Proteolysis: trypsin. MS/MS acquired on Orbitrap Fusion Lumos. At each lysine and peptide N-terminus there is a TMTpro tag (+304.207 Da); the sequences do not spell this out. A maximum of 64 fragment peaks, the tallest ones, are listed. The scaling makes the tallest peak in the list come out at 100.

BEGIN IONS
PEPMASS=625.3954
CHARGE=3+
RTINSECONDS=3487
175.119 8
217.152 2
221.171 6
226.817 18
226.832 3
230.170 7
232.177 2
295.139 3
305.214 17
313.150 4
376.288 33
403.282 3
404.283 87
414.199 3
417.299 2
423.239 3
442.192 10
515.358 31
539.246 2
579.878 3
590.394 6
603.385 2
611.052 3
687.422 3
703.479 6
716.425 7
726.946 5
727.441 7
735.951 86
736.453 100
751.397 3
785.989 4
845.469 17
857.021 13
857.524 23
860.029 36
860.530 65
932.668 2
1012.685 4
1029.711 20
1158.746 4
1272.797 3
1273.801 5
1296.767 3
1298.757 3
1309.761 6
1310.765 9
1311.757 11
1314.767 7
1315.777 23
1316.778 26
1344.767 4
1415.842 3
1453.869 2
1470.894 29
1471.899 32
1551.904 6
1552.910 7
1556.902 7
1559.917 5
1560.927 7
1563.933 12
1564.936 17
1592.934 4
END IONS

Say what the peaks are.
175.119 -> y1, 417.299 -> y4++, 1029.711 -> y6, 515.358 -> y6++, 1158.746 -> y7, 579.878 -> y7++, 1272.797 -> y8, 687.422 -> y9++, 1470.894 -> y10, 735.951 -> y10++, 404.283 -> b1, 716.425 -> b4, 845.469 -> b5, 590.394 -> y2-NH3, 703.479 -> y3-NH3, 1012.685 -> y6-NH3, 1453.869 -> y10-NH3, 726.946 -> y10-H2O++, 727.441 -> y10-NH3++, 376.288 -> a1, 295.139 -> internal-PTN-H2O, 313.150 -> internal-PTN, 442.192 -> internal-PTNE, 539.246 -> internal-PTNEP, 305.214 -> intact tag, 736.453 -> y10++ isotope, 1471.899 -> y10 isotope

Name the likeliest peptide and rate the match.
1. VPTNEPVIIKR - 99%

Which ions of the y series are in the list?
y1, y4, y6, y7, y8, y9 and y10.

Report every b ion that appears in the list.
b1, b4 and b5.